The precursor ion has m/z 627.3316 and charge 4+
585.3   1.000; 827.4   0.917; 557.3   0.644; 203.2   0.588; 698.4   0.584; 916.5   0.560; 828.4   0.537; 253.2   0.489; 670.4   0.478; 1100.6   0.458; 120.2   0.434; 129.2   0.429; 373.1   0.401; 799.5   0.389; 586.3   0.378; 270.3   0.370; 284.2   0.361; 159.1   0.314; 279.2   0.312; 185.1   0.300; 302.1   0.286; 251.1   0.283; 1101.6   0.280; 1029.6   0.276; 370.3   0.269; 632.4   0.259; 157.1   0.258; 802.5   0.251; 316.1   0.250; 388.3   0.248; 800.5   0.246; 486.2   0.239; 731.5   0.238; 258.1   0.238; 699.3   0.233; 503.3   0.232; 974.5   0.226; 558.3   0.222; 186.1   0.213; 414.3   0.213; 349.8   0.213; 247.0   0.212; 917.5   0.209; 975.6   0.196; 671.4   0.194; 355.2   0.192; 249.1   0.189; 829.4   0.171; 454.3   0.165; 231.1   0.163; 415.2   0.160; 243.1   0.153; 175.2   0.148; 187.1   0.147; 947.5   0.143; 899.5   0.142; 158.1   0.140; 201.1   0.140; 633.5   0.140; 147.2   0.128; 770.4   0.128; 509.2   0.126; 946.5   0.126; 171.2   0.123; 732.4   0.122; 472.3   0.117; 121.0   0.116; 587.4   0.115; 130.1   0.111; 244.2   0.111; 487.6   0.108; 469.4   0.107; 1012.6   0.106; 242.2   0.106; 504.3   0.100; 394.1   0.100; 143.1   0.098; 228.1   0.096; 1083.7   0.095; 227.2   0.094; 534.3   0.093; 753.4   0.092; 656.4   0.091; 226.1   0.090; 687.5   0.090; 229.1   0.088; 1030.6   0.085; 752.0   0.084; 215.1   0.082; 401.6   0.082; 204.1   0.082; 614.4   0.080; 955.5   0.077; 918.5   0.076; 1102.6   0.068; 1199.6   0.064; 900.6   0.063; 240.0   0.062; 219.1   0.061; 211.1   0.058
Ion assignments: 147.2: y1 +K, 388.3: y3 +KL, 503.3: y4 +D, 632.4: y5 +E, 731.5: y6 +V, 802.5: y7 +A, 916.5: y8 +N, 1029.6: y9 +I, 1100.6: y10 +A, 1199.6: y11 +V, 270.3: b2 +IR, 454.3: b4 +PS, 585.3: b5 +M, 698.4: b6 +L, 349.8: b6++, 827.4: b7 +E, 414.3: b7++, 974.5: b8 +F, 129.2: y1-H2O, 614.4: y5-H2O, 899.5: y8-NH3, 1012.6: y9-NH3, 253.2: b2-NH3, 799.5: a7, 946.5: a8, 242.2: a2 or y2-H2O, 120.2: F immonium, 504.3: y4 isotope, 586.3: b5 isotope, 633.5: y5 isotope, 699.3: b6 isotope, 732.4: y6 isotope, 828.4: b7 isotope, 900.6: y8-NH3 isotope, 917.5: y8 isotope, 1030.6: y9 isotope, 1101.6: y10 isotope
ID: IRPSMLEFMDSVAINAVEDKLK, 99%
Modified residues: none
Calculated monoisotopic mass: 2505.2971 Da
Mass error: +0.1 ppm
Intensity explained: 49%
Cleavages seen: 16 of 21
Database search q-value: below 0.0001
From protein: Glycolate oxidase FAD-linked subunit (MSMEI_4909, I7FRG0)
Observed mass: 2505.297 Da
Order not fixed by the main ion series: I1-R2, P3-S4, M9-S11, K20-L21

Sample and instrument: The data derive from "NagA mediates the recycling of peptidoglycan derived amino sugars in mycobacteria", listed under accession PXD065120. Sample origin: Mycolicibacterium smegmatis. Experimental condition: material: whole cells; medium: Middlebrook 7H9; time: mid-exponential phase (OD600 0.8); genotype: wild type. The protein sample was treated with trypsin for digestion. Spectra were acquired on Orbitrap Fusion. Low-resolution MS/MS; allow 0.5 m/z on fragment masses.